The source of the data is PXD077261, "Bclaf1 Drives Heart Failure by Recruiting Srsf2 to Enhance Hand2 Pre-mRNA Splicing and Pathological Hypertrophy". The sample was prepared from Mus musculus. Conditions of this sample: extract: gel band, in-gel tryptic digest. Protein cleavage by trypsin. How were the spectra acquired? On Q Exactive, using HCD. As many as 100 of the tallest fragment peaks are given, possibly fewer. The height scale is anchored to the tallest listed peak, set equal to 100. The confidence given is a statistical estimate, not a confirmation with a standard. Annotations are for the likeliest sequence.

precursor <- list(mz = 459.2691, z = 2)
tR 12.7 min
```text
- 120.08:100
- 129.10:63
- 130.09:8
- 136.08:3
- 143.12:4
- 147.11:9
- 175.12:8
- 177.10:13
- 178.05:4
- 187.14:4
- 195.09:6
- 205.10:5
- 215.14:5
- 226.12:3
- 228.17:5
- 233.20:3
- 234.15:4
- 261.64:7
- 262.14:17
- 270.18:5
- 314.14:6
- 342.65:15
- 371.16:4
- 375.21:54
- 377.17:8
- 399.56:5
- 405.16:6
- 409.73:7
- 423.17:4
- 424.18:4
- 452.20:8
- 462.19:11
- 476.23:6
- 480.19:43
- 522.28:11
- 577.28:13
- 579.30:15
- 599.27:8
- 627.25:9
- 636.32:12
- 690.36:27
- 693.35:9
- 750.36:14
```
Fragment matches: y(1)-H2O at 129.10, y(1)-NH3 at 130.09, y(1) at 147.11, b(2) at 228.17, y(2) at 262.14, y(3) at 377.17, y(7)²⁺ at 409.73, y(4) at 476.23, y(5) at 577.28, y(6) at 690.36
Putative IDs:
#1 VKITVDDK (high)
Molecular formula: C40H72N10O14
Error: +0.8 ppm
Intensity explained: 28%
From protein: Alpha-S2-casein (CSN1S2, P02663)
Taxon: Bos taurus